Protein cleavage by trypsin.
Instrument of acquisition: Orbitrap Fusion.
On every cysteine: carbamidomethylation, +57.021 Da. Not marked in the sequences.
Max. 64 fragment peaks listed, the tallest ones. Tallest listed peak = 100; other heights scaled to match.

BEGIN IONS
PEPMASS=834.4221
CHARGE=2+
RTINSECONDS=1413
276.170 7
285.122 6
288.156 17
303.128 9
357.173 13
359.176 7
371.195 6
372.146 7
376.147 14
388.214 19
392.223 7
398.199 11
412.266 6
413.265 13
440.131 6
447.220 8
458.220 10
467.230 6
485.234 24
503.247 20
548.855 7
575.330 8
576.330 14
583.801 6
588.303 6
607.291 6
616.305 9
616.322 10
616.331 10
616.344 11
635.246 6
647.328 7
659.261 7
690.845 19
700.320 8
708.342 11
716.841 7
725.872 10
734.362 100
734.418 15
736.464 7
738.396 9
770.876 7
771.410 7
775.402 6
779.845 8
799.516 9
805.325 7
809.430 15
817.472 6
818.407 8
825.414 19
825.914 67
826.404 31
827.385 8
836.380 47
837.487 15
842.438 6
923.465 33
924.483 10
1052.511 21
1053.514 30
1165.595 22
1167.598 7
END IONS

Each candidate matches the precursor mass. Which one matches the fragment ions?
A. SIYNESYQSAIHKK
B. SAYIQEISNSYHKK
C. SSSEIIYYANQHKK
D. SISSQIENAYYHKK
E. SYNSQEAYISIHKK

Answer: D
The b and y ions that match come to 2 for A, 2 for B, 1 for C, 13 for D and 1 for E.

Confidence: 0.99
Ion assignments:
734.36 y_12²⁺
825.91 precursor-NH3²⁺
923.47 y_7
485.23 b_5-H2O
1165.60 y_9
1052.51 y_8
503.25 b_5
690.85 y_11²⁺
825.41 precursor-H2O²⁺
288.16 b_3
809.43 y_6
357.17 b_4-H2O
458.22 internal SQIE
616.33 b_6
738.40 y_5
303.13 internal SSQ
575.33 y_4
647.33 y_10²⁺
412.27 y_3